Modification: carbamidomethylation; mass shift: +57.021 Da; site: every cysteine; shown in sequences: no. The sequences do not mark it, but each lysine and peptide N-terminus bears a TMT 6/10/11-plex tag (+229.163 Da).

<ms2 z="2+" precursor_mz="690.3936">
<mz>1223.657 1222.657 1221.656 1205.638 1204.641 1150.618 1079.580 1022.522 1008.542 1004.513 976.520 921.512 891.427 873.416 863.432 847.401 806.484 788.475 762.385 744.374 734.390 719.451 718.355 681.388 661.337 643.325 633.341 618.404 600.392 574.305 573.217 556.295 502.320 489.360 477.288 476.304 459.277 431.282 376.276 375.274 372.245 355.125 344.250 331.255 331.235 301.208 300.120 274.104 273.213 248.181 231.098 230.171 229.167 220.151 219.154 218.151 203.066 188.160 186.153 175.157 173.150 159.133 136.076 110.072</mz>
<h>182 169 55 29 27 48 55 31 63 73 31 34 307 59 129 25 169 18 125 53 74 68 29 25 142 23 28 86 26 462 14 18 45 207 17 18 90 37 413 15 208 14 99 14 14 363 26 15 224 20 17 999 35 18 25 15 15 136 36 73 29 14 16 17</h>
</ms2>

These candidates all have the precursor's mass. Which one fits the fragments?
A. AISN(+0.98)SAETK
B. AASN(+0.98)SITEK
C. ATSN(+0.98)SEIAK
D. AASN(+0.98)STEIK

Candidate D. Counting the matched b and y ions gives 4 for A, 12 for B, 4 for C and 16 for D.

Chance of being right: 0.99
Annotated peaks: 203.07 = SN(+0.98) internal, 230.17 = whole tag, 231.10 = TE internal, 273.21 = a_1, 274.10 = ASN(+0.98) internal, 301.21 = b_1, 344.25 = a_2, 372.25 = b_2, 376.28 = y_1, 431.28 = a_3, 459.28 = b_3, 489.36 = y_2, 556.30 = b_4-H2O, 574.31 = b_4, 600.39 = y_3-H2O, 618.40 = y_3, 633.34 = a_5, 643.33 = b_5-H2O, 661.34 = b_5, 681.39 = precursor-H2O^2+, 719.45 = y_4, 734.39 = a_6, 744.37 = b_6-H2O, 762.39 = b_6, 788.48 = y_5-H2O, 806.48 = y_5, 863.43 = a_7, 873.42 = b_7-H2O, 891.43 = b_7, 921.51 = y_6, 976.52 = a_8, 1004.51 = b_8, 1008.54 = y_7, 1079.58 = y_8